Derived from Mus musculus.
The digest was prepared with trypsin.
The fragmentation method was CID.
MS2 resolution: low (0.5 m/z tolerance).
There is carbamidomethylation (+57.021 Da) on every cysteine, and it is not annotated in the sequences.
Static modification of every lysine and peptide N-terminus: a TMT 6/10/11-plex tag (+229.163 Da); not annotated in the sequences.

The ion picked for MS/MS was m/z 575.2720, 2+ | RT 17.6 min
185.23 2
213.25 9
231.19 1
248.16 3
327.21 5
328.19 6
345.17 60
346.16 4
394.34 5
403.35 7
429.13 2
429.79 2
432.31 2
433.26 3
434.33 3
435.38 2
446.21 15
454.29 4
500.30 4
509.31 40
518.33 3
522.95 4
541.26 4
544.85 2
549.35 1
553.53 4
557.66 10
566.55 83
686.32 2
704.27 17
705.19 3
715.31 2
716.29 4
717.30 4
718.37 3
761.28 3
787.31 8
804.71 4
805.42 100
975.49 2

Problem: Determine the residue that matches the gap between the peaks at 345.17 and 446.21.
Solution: The separation is 101.04, consistent with threonine (T) at residue mass 101.05.

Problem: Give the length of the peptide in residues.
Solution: A total of 8 residues.

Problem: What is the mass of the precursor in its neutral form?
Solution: 1148.529 Da, found by subtracting 1.00728 from the m/z and multiplying the difference by 2.

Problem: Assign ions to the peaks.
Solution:
y2 +DN	248.16
y3 +P	345.17
y4 +T	446.21
b2 +SH	454.29
b3 +S	541.26
b4 +Y	704.27
b5 +T	805.42
b7²⁺ +PD	509.31
y3-H2O	327.21
y3-NH3	328.19
b4-H2O	686.32
parent-H2O²⁺	566.55
b4 13C	705.19

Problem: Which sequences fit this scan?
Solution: SHSYTPDN
How sure: 99%

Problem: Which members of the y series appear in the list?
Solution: y2, y3 and y4.

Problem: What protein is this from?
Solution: NACHT and WD repeat domain-containing protein 2 (Nwd2, Q6P5U7), residues 1735 to 1742.

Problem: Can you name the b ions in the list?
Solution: b2, b3, b4, b5 and b7.

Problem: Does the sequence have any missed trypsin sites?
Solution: No.